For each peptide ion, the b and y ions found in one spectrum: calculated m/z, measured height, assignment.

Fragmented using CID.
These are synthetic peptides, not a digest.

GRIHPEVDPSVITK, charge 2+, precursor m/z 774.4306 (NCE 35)
248.160	24	y2
327.214	6	b3
361.245	43	y3
380.216	1	y7^2
395.222	5	b7^2
452.735	28	b8^2
460.313	12	y4
464.273	74	b4
494.271	3	y9^2
501.262	8	b9^2
544.778	50	b10^2
547.345	6	y5
561.326	5	b5
594.312	85	b11^2
611.327	8	y11^2
644.398	738	y6
650.854	101	b12^2
667.869	7	y12^2
690.368	47	b6
701.378	85	b13^2
745.920	8	y13^2
759.425	30	y7
789.437	43	b7
858.493	18	y8
904.464	999	b8
987.536	3	y9
1001.516	4	b9
1084.589	54	y10
1088.548	12	b10
1187.617	77	b11
1221.647	6	y11
1300.701	79	b12
1334.731	7	y12
1401.749	8	b13

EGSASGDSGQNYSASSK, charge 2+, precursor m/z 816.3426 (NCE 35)
234.145	19	y2
274.103	14	b3
321.177	222	y3
345.140	30	b4
392.214	129	y4
432.173	40	b5
471.220	44	y9^2
479.246	614	y5
604.221	180	b7
642.309	318	y6
644.276	275	y13^2
679.795	195	y14^2
691.253	128	b8
723.311	130	y15^2
756.352	455	y7
876.333	51	b10
884.411	136	y8
941.432	738	y9
990.376	40	b11
1028.464	825	y10
1143.491	283	y11
1153.439	275	b12
1200.513	999	y12
1240.471	88	b13
1287.545	596	y13
1311.508	99	b14
1398.540	58	b15
1445.614	7	y15

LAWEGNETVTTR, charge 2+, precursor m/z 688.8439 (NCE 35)
276.167	32	y2
371.208	66	b3
377.214	265	y3
476.283	105	y4
500.250	148	b4
503.744	3	y9^2
557.272	23	b5
577.330	183	y5
596.783	999	y10^2
632.302	59	y11^2
671.315	77	b6
706.373	103	y6
800.357	44	b7
820.416	111	y7
877.437	648	y8
901.405	28	b8
1000.473	102	b9
1006.480	291	y9
1101.521	20	b10
1192.559	75	y10
1202.569	11	b11
1263.596	10	y11

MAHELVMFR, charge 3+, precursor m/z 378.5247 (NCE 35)
161.597	5	y2^2
175.119	65	y1
203.085	57	b2
227.118	160	y3^2
235.097	13	b4^2
276.652	103	y4^2
291.639	113	b5^2
322.187	358	y2
333.194	39	y5^2
340.144	36	b3
341.173	259	b6^2
406.693	40	b7^2
453.228	999	y3
466.245	63	y7^2
469.186	30	b4
480.228	10	b8^2
501.763	867	y8^2
552.296	157	y4
582.270	221	b5
665.380	13	y5
681.339	141	b6
794.423	10	y6
812.379	5	b7

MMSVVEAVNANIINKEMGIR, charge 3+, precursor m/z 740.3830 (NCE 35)
238.636	2	y4^2
263.088	55	b2
288.203	10	y2
303.157	2	y5^2
345.224	10	y3
350.120	21	b3
367.205	8	y6^2
424.226	20	y7^2
449.189	16	b4
476.265	20	y4
480.768	15	y8^2
537.310	15	y9^2
548.257	30	b5
594.332	31	y10^2
605.308	41	y5
629.850	29	y11^2
677.300	32	b6
686.872	130	y12^2
733.403	5	y6
748.337	10	b7
771.925	186	y14^2
807.921	13	b15^2
836.446	323	y15^2
847.405	39	b8
847.445	39	y7
872.442	22	b16^2
885.980	494	y16^2
935.514	183	y17^2
937.962	39	b17^2
960.530	30	y8
961.448	24	b9
966.473	14	b18^2
979.030	999	y18^2
1032.485	12	b10
1073.614	9	y9
1146.528	11	b11
1187.656	9	y10
1258.694	6	y11
1259.612	5	b12
1372.696	4	b13
1372.737	4	y12

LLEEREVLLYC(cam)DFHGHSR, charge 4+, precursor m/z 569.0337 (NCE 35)
175.119	14	y1
198.435	7	y5^3
200.109	24	y3^2
227.175	184	b2
247.458	5	y6^3
262.151	14	y2
297.149	14	y5^2
339.144	23	y8^3
356.218	37	b3
370.683	59	y6^2
385.706	28	b6^2
393.498	92	y9^3
399.210	36	y3
428.196	35	y7^2
435.240	154	b7^2
456.231	63	y4
468.887	215	y11^3
485.261	144	b4
491.782	310	b8^2
501.910	61	y12^3
508.212	275	y8^2
544.924	75	y13^3
548.324	376	b9^2
589.743	999	y9^2
593.290	25	y5
596.958	30	y14^3
606.635	21	b14^3
625.642	61	b15^3
629.856	47	b10^2
639.972	247	y15^3
641.362	23	b5
646.285	947	y10^2
671.328	19	b16^3
700.339	28	b17^3
702.828	612	y11^2
740.359	802	y6
752.362	90	y12^2
767.385	61	b12^2
770.404	83	b6
816.883	22	y13^2
840.919	3	b13^2
855.386	16	y7
869.473	192	b7
909.448	11	b14^2
959.455	6	y15^2
982.557	137	b8
1006.488	4	b16^2
1015.416	3	y8
1050.004	3	b17^2
1095.641	22	b9
1178.480	1	y9
1258.704	4	b10

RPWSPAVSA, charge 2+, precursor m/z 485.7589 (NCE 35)
177.087	280	y2
254.161	35	b2
264.140	1	b4^2
276.155	31	y3
312.666	4	b5^2
347.193	2	y4
348.185	13	b6^2
397.719	266	b7^2
440.240	40	b3
441.235	999	b8^2
444.245	59	y5
527.273	55	b4
531.277	14	y6
624.325	1	b5
695.362	139	b6
717.357	18	y7
794.431	720	b7
814.409	1	y8
881.463	15	b8

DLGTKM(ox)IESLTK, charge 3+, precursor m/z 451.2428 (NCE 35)
147.113	15	y1
181.126	2	y3^2
224.642	8	y4^2
229.118	148	b2
248.160	16	y2
258.145	4	b5^2
286.140	12	b3
289.163	3	y5^2
331.663	10	b6^2
345.705	8	y6^2
361.245	10	y3
387.187	26	b4
388.205	17	b7^2
419.223	44	y7^2
483.270	33	y8^2
515.282	14	b5
533.794	48	y9^2
552.784	10	b10^2
562.305	999	y10^2
577.319	32	y5
603.308	17	b11^2
662.318	7	b6
690.403	16	y6
775.402	4	b7
837.439	1	y7
904.444	1	b8
965.534	1	y8
991.477	1	b9
1066.581	1	y9
1205.608	1	b11

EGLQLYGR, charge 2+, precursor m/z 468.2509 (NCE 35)
175.119	20	y1
187.071	25	b2
232.140	576	y2
300.155	47	b3
318.677	75	y5^2
375.219	63	y6^2
395.204	999	y3
403.730	7	y7^2
428.214	47	b4
508.288	724	y4
541.298	62	b5
636.346	197	y5
704.361	33	b6
749.430	14	y6
761.383	6	b7
806.452	5	y7